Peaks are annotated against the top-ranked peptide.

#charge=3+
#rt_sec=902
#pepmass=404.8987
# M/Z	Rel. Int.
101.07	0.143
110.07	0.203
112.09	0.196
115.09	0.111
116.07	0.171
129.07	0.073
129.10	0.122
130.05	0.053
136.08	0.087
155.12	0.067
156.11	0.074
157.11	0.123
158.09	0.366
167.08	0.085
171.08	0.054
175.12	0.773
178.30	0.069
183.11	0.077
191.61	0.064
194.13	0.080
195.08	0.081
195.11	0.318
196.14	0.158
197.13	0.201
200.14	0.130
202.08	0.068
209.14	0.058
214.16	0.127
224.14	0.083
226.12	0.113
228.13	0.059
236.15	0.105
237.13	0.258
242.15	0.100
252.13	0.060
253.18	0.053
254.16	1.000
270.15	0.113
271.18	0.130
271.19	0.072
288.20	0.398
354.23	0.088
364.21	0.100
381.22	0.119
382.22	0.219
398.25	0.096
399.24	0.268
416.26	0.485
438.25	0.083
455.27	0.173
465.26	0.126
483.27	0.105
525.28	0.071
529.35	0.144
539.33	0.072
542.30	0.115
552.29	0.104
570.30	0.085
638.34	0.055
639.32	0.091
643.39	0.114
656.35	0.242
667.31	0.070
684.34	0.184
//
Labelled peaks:
imm Q 101.07
imm R-NH3 112.09
y1-H2O 157.11
y1-NH3 158.09
y1 175.12
b3++ 191.61
internal NI-CO 200.14
internal SN 202.08
internal IQ-CO 214.16
internal PQ 226.12
internal NI 228.13
b2-H2O 236.15
b2-NH3 237.13
internal IQ 242.15
b2 254.16
y2-NH3 271.18
y2 288.20
a3 354.23
b3-H2O 364.21
b3 382.22
y3-H2O 398.25
y3-NH3 399.24
y3 416.26
a4 455.27
b4-H2O 465.26
b4 483.27
y4 529.35
a5 542.30
b5-H2O 552.29
b5 570.30
y5 643.39
a6 656.35
b6-NH3 667.31
b6 684.34
ID: RPQTSNIQIR
Probability: 99%
Other candidates: nothing close
Mods: none | Molecular formula: C50H89N19O16 | Precursor mass error: +0.7 ppm | Intensity explained: 70% | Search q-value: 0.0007 | Protein match: Basement membrane-specific heparan sulfate proteoglycan core protein (O3P69_003490, A0AAW0UMJ9) | Organism: Scylla paramamosain | Measured neutral mass: 1211.674 Da

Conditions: Taxon: Scylla paramamosain. Protease for the digest: trypsin. Which instrument and fragmentation? Orbitrap Fusion Lumos and HCD.